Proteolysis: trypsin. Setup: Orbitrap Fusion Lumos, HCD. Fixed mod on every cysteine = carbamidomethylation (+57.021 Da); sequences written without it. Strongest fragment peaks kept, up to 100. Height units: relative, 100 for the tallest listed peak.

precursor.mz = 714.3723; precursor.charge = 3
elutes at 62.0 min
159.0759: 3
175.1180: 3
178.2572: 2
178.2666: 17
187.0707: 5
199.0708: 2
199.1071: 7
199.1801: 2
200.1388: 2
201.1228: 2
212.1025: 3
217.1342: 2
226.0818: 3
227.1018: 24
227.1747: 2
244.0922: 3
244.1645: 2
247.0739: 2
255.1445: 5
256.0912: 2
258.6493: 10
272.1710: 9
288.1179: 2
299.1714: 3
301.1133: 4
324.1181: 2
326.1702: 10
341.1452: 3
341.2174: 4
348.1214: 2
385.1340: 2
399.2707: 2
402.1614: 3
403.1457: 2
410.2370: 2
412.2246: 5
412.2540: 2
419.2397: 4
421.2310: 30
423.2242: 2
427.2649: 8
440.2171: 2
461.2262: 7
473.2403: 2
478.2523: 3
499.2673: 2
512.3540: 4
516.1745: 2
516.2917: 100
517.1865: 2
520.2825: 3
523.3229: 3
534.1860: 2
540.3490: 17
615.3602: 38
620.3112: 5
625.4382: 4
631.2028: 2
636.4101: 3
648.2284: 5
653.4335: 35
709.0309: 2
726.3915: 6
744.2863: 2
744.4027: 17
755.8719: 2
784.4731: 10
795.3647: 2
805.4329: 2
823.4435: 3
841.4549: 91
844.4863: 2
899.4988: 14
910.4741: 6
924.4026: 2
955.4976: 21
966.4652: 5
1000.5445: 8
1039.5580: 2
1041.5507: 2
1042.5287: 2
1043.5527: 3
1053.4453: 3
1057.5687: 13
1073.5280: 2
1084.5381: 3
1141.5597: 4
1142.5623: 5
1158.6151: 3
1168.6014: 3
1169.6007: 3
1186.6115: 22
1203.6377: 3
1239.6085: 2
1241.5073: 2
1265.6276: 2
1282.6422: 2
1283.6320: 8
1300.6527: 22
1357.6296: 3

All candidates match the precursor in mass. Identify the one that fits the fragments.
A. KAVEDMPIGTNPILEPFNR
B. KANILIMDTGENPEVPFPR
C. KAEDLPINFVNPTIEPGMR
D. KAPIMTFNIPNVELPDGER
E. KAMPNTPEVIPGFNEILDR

Answer: B

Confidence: 0.99
Annotation: internal-TG 159.0759; y1 175.1180; internal-GE 187.0707; internal-PE-CO 199.1071; internal-IL-CO 199.1801; b2 200.1388; internal-NP 212.1025; internal-EN-H2O 226.0818; internal-PE 227.1018; internal-IL 227.1747; internal-EN 244.0922; internal-MD 247.0739; y2-NH3 255.1445; y4^2 258.6493; y2 272.1710; internal-TGE 288.1179; internal-ANI 299.1714; internal-GEN 301.1133; internal-PEV 326.1702; internal-ENP 341.1452; internal-NIL 341.2174; internal-MDT 348.1214; a4 399.2707; internal-TGEN 402.1614; internal-DTGE 403.1457; b4-NH3 410.2370; y7-H2O^2 412.2246; internal-ANIL 412.2540; y3 419.2397; y7^2 421.2310; internal-PEVP 423.2242; b4 427.2649; internal-LIMD 473.2403; y8^2 478.2523; y4-NH3 499.2673; a5 512.3540; y4 516.2917; b10-H2O^2 520.2825; b5-NH3 523.3229; b5 540.3490; y5 615.3602; a6 625.4382; b6-NH3 636.4101; b6 653.4335; y6-H2O 726.3915; y6 744.4027; b7 784.4731; y7-H2O 823.4435; y7 841.4549; b8 899.4988; y8 955.4976; b9 1000.5445; b10-H2O 1039.5580; b10 1057.5687; y9 1084.5381; y10 1141.5597; y10+i 1142.5623; a11 1158.6151; b11-H2O 1168.6014; b11-H2O+i 1169.6007; b11 1186.6115; b12-H2O 1282.6422; b12-NH3 1283.6320; b12 1300.6527; y12 1357.6296